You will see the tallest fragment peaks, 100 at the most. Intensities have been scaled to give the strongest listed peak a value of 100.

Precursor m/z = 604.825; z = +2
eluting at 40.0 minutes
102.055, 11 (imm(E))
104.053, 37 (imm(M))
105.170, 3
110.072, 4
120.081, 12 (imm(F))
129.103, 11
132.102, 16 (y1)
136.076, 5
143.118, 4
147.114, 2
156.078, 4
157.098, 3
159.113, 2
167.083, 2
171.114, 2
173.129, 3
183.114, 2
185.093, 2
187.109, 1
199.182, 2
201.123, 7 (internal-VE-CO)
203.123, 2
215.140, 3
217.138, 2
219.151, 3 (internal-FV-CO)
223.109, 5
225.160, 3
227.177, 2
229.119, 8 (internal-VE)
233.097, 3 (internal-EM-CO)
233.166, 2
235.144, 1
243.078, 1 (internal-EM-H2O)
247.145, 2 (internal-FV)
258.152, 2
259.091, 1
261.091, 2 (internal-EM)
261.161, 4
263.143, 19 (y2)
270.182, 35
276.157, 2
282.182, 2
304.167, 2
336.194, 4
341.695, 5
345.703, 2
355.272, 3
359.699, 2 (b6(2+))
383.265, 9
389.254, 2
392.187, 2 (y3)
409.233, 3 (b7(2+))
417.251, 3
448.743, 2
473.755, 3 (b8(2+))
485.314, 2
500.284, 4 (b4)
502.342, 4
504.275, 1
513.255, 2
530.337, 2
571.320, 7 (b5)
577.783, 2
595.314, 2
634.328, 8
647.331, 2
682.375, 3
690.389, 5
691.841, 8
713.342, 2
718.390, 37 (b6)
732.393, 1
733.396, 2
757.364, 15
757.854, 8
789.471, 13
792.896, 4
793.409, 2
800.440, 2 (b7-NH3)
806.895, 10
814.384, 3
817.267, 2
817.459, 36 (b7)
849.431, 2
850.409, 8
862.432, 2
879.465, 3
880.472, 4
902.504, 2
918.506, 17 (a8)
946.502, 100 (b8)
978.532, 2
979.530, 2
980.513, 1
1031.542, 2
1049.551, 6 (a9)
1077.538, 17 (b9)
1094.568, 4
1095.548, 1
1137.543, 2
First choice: TRIEAFVEMI - 90%; alternatively TRLEAFVEMI - 5%
These differ only by I and L, which have the same mass.
Elemental formula: C54H89N13O16S; Monoisotopic mass: 1207.6271 Da; Matched intensity: 56%; Cleavages seen: 6 of 9; Precursor neutral mass: 1207.635 Da; Stretches of unproven order: T1-E4

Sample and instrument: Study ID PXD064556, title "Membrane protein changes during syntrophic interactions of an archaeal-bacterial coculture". The study covers Nitratidesulfovibrio vulgaris str. Hildenborough and Methanococcus maripaludis S2. The sample: treatment: monoculture; material: whole cells; medium: CCMA medium, anaerobic, 37 °C; time: stationary phase. Proteins were digested with trypsin. Spectra from Orbitrap Exploris 480, fragmentation method HCD.